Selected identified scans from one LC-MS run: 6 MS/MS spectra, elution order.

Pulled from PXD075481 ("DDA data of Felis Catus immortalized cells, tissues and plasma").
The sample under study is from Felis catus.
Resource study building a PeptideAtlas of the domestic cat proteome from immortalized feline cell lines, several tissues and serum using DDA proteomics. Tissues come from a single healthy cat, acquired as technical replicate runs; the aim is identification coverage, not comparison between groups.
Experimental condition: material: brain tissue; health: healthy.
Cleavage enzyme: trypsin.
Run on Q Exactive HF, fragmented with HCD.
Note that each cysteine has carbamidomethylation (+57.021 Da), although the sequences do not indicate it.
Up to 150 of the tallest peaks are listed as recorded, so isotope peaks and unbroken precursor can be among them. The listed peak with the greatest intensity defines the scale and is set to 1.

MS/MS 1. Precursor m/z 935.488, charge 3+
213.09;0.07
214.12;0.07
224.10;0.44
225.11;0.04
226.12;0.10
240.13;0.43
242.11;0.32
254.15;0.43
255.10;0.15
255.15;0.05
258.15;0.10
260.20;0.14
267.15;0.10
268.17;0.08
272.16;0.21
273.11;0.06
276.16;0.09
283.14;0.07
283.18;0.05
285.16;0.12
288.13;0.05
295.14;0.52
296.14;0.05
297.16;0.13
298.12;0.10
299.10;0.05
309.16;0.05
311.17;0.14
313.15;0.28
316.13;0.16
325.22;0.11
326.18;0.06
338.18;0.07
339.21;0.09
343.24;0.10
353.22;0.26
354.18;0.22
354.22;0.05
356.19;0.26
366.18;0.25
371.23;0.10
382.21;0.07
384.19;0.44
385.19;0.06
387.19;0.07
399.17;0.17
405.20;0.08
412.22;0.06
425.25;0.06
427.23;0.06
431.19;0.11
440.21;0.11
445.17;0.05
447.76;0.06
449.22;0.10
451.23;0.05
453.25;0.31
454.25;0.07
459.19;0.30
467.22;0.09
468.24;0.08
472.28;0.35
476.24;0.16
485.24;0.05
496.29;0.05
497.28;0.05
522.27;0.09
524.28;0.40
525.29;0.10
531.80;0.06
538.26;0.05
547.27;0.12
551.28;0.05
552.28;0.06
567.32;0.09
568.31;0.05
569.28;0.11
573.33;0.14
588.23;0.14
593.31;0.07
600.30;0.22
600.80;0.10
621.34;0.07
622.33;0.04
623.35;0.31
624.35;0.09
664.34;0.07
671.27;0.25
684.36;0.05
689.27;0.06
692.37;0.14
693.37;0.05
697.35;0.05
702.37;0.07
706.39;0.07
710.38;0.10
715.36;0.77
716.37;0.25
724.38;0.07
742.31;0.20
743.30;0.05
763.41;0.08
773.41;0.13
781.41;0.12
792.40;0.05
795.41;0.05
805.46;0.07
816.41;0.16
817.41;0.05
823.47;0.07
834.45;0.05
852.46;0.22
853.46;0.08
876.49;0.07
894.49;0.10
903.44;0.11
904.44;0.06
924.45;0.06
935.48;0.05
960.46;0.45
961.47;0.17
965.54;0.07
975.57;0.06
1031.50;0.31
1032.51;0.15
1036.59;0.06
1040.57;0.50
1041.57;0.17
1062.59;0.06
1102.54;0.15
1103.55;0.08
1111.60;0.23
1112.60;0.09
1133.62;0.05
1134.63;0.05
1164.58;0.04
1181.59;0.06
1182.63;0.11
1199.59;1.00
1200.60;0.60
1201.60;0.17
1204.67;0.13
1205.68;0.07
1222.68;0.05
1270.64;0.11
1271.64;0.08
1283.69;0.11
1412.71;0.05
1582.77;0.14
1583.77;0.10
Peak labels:
276.16 → y2
405.20 → y3
476.24 → y4
547.27 → y5
715.36 → y7
816.41 → y8
903.44 → y9
960.46 → y10
1031.50 → y11
1102.54 → y12
1199.59 → y13
600.30 → y13^2+
1270.64 → y14
1582.77 → y18
272.16 → b3
371.23 → b4
823.47 → b10
1222.68 → b15
258.15 → y2-H2O
387.19 → y3-H2O
697.35 → y7-H2O
1181.59 → y13-H2O
254.15 → b3-H2O
353.22 → b4-H2O
706.39 → b9-H2O
805.46 → b10-H2O
876.49 → b11-H2O
975.57 → b12-H2O
1062.59 → b13-H2O
1204.67 → b15-H2O
343.24 → a4
935.48 → p^3+
214.12 → int(AAA)
224.10 → int(PGS-H2O)
226.12 → int(PAG)
240.13 → int(AAP)
242.11 → int(PGS)
268.17 → int(VPA)
283.14 → int(PAGG)
285.16 → int(GGAV)
297.16 → int(AAPG)
311.17 → int(AAPA)
313.15 → int(APGS)
354.18 → int(PAGGA)
384.19 → int(PGSAA)
453.25 → int(PAGGAV)
485.24 → int(PAAGST)
225.11 → int(PGS-H2O) isotope
255.15 → b3-H2O isotope
354.22 → b4-H2O isotope
385.19 → int(PGSAA) isotope
454.25 → int(PAGGAV) isotope
600.80 → y13^2+ isotope
716.37 → y7 isotope
817.41 → y8 isotope
904.44 → y9 isotope
961.47 → y10 isotope
1032.51 → y11 isotope
1103.55 → y12 isotope
1200.60 → y13 isotope
1201.60 → y13 2nd isotope
1205.68 → b15-H2O isotope
1271.64 → y14 isotope
1583.77 → y18 isotope
Match: LASVPAGGAVAVSAAPGSAAPAAGSTPAAAEEK (prob. 99%)

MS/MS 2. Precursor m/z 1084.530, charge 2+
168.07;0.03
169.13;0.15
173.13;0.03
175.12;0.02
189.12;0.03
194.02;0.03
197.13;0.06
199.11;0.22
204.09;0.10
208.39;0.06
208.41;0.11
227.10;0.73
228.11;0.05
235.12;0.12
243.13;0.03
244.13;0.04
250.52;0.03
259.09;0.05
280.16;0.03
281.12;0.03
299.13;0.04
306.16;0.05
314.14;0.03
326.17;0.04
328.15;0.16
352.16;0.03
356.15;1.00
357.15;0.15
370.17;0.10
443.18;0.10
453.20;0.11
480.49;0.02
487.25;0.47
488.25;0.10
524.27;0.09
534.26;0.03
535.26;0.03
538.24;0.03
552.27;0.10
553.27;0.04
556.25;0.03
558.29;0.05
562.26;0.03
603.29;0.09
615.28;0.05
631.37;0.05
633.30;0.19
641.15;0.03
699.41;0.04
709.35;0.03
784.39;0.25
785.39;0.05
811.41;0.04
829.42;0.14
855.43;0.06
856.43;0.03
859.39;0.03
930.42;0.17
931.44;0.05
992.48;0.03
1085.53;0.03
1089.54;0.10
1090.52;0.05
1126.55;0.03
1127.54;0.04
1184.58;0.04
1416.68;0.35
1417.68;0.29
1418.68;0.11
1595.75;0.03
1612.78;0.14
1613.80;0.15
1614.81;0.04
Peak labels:
189.12 → y2
487.25 → y6
558.29 → y7
784.39 → y9
855.43 → y10
992.48 → y11
1089.54 → y12
1416.68 → y15
1612.78 → y17
556.25 → b5
280.16 → b3-H2O
538.24 → b5-H2O
173.13 → a2
299.13 → int(PGGS)
306.16 → int(PHA)
314.14 → int(SPE)
326.17 → int(EPV)
328.15 → int(PET)
356.15 → int(PEE)
370.17 → int(PGGSA)
443.18 → int(SPEE)
453.20 → int(PEEP)
524.27 → int(PVPET)
552.27 → int(PEEPV)
562.26 → int(PETPH)
603.29 → int(PHAPEA)
633.30 → int(PETPHA)
357.15 → int(PEE) isotope
488.25 → y6 isotope
553.27 → int(PEEPV) isotope
785.39 → y9 isotope
856.43 → y10 isotope
1417.68 → y15 isotope
1418.68 → y15 2nd isotope
Match: LSPEEPVPETPHAPEAPGGSAV (prob. 90%)

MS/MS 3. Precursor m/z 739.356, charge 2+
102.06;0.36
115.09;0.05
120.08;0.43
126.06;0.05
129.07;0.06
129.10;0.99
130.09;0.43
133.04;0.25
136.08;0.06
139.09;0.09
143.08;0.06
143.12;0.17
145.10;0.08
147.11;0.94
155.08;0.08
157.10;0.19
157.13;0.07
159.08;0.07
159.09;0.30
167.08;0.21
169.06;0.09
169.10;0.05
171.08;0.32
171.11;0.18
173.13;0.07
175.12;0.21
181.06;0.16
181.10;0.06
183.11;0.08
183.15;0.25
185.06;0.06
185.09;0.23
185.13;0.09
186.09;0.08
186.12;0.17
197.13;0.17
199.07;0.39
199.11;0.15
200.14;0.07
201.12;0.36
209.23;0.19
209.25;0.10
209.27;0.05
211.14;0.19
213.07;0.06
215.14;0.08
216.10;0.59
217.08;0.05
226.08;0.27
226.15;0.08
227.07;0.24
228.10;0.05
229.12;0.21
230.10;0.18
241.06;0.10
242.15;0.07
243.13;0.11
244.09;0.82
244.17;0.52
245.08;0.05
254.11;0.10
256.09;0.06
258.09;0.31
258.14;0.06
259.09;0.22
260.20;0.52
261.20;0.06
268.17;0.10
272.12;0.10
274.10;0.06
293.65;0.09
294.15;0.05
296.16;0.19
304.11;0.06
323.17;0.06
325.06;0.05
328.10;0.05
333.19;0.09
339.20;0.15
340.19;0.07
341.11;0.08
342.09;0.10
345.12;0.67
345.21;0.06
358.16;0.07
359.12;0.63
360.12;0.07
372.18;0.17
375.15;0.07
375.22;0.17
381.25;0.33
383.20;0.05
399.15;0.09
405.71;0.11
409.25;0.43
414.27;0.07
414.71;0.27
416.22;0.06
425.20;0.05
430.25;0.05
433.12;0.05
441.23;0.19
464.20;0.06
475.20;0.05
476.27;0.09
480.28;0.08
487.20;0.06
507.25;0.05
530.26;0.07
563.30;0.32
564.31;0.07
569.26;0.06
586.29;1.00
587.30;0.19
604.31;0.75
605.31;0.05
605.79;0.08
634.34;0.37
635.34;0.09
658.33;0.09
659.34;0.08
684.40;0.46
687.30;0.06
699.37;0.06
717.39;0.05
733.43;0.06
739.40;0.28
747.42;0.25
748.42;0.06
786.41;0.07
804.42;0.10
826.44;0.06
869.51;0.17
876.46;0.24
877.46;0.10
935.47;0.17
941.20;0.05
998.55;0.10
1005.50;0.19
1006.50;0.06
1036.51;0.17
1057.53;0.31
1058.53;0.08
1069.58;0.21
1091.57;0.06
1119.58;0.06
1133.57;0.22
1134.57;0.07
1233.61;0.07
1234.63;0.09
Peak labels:
147.11 → y1
333.19 → y2
507.25 → y4
604.31 → y5
717.39 → y6
804.42 → y7
935.47 → y8
1036.51 → y9
1133.57 → y10
258.09 → b2
345.12 → b3
129.10 → y1-H2O
130.09 → y1-NH3
586.29 → y5-H2O
133.04 → a1
230.10 → a2
254.11 → int(PSS-H2O)
272.12 → int(PSS)
383.20 → int(PSPT)
159.09 → Imm-W
587.30 → y5-H2O isotope
605.31 → y5 isotope
1134.57 → y10 isotope
Match: CPSPTMSLPSSWK (prob. 90%)
Probably mixed in: NEDLEEIASTDLK, 2+, precursor 738.86. Ions: b2 244.09, y2 260.20, b3 359.12, y3 375.22, y4 476.27, y5 563.30, y6 634.34, y11 1233.61

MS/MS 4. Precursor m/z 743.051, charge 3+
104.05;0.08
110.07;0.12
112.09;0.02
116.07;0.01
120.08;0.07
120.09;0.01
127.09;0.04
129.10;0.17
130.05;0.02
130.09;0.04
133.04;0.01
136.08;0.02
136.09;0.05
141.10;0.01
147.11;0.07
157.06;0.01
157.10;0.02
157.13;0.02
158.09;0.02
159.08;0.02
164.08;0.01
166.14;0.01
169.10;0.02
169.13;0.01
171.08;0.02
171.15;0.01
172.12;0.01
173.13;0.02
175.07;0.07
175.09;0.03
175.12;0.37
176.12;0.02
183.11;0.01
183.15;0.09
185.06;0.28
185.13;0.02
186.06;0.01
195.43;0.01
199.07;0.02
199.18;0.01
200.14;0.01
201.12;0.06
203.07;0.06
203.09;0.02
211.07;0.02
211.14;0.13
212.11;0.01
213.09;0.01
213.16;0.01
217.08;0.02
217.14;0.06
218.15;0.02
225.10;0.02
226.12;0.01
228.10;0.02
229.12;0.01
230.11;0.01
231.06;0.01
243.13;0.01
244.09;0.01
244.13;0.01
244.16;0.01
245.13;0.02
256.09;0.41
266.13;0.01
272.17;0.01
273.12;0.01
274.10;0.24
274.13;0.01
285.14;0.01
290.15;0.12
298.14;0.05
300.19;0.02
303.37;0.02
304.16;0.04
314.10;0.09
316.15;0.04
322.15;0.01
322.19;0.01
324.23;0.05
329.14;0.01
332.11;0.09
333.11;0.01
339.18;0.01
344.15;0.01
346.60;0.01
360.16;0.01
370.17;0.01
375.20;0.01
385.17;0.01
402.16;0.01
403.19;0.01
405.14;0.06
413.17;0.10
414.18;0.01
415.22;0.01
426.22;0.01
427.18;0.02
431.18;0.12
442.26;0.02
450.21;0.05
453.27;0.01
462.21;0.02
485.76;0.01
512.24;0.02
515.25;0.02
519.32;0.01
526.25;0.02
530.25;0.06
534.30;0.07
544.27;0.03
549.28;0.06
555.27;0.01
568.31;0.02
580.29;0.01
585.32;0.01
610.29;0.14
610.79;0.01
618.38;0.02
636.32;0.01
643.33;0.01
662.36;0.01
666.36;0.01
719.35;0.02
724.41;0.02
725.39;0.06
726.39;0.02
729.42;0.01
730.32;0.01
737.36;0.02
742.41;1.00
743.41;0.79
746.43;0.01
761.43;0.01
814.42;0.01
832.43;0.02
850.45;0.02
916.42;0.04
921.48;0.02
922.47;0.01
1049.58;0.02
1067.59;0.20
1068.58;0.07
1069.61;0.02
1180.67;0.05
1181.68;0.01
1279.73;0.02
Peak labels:
147.11 → y1
218.15 → y2
519.32 → y5
618.38 → y6
746.43 → y7
442.26 → y8^2+
485.76 → y9^2+
1067.59 → y10
534.30 → y10^2+
1180.67 → y11
1279.73 → y12
203.07 → b2
274.10 → b3
405.14 → b4
129.10 → y1-H2O
130.09 → y1-NH3
200.14 → y2-H2O
201.12 → y2-NH3
729.42 → y7-NH3
1049.58 → y10-H2O
185.06 → b2-H2O
256.09 → b3-H2O
175.07 → a2
737.36 → p-NH3^3+
298.14 → int(DTV-H2O)
300.19 → int(TVV)
314.10 → int(DDT-H2O)
316.15 → int(DTV)
322.15 → int(PSH)
332.11 → int(DDT)
344.15 → int(IDD)
415.22 → int(DTVV)
431.18 → int(DDTV)
549.28 → int(PSHQV)
104.05 → Imm-M
110.07 → Imm-H
186.06 → b2-H2O isotope
333.11 → int(DDT) isotope
1181.68 → y11 isotope
Match: DSAMIDDTVVIPSHQVSTLAK (prob. 99%)

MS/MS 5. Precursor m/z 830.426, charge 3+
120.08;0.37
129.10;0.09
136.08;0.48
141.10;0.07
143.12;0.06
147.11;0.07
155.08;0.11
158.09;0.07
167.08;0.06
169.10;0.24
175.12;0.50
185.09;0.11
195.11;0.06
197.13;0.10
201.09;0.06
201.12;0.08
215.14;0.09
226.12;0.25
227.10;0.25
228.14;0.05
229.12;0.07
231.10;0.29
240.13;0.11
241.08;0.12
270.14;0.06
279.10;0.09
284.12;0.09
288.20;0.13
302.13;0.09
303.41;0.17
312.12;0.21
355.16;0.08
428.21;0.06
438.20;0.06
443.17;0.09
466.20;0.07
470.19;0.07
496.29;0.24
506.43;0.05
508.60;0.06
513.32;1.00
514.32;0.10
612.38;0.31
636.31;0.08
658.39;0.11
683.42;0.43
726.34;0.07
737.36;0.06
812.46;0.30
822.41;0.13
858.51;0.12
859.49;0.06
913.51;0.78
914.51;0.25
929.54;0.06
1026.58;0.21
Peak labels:
175.12 → y1
288.20 → y2
513.32 → y4
612.38 → y5
683.42 → y6
812.46 → y7
913.51 → y8
1026.58 → y9
158.09 → y1-NH3
496.29 → y4-NH3
241.08 → b2-H2O
312.12 → b3-H2O
726.34 → b7-H2O
231.10 → a2
302.13 → a3
197.13 → int(VP)
201.09 → int(EA)
201.12 → int(DL-CO)
215.14 → int(LT)
226.12 → int(PQ)
228.14 → int(GGL)
229.12 → int(DL)
279.10 → int(YD)
136.08 → Imm-Y
514.32 → y4 isotope
Match: EEAATELTGGLYDLITEAVPQLR (prob. 90%)

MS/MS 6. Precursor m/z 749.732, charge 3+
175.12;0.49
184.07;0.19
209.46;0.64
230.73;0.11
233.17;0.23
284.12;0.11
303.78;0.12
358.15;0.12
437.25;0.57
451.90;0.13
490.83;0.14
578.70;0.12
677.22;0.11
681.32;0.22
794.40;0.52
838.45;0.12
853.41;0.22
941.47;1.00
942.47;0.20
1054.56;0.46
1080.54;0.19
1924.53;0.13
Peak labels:
175.12 → y1
437.25 → y3
681.32 → y5
794.40 → y6
941.47 → y7
1054.56 → y8
853.41 → b8
1080.54 → b11
284.12 → int(PAD)
358.15 → int(PEM)
942.47 → y7 isotope
Match: IPEMPADVVGALLFLEDYVR (prob. 90%)